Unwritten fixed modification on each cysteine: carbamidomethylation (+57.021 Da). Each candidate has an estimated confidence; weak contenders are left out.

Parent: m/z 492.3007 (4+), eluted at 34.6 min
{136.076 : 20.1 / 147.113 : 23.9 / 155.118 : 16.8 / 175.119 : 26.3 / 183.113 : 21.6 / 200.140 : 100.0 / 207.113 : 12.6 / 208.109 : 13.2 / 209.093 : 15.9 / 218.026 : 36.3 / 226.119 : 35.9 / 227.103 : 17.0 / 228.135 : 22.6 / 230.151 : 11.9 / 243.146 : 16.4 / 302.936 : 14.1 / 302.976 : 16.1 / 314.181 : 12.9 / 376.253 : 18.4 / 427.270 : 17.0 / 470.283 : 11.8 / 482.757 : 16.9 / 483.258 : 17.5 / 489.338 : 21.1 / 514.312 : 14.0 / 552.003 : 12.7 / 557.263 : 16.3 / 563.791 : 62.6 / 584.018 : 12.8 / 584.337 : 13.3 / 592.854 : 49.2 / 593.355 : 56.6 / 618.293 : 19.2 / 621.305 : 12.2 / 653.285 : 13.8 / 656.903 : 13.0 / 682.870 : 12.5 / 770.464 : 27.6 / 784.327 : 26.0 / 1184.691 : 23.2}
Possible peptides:
1. AKNILNKPEVNQKLTKK | 0.99
Mods: none
Formula: C87H156N26O25
Calculated monoisotopic mass: 1965.1735 Da
Mass error: +0.1 ppm
Bonds covered: 8 of 16
Organism: Homo sapiens
Order not shown by the fragments: A1-K2, L5-N6, P8-K13, T15-K16
Assigned peaks: b2 at 200.140; y10++ isotope at 593.355; y10++ at 592.854; y13++ at 770.464; y1 at 147.113; y10 at 1184.691; b2-NH3 at 183.113; y4 at 489.338; y3 at 376.253; b4 at 427.270; y10-NH3++ at 584.337; y11++ at 656.903; b3 at 314.181

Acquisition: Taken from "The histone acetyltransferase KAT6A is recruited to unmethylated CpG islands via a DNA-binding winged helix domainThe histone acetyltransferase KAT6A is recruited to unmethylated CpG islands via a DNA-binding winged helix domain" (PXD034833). Source species: Homo sapiens. The sample: strain: HEK293; material: cells; extract: FLAG immunoprecipitation. Proteins were subjected to digestion with trypsin. Acquisition: HCD on Q Exactive HF.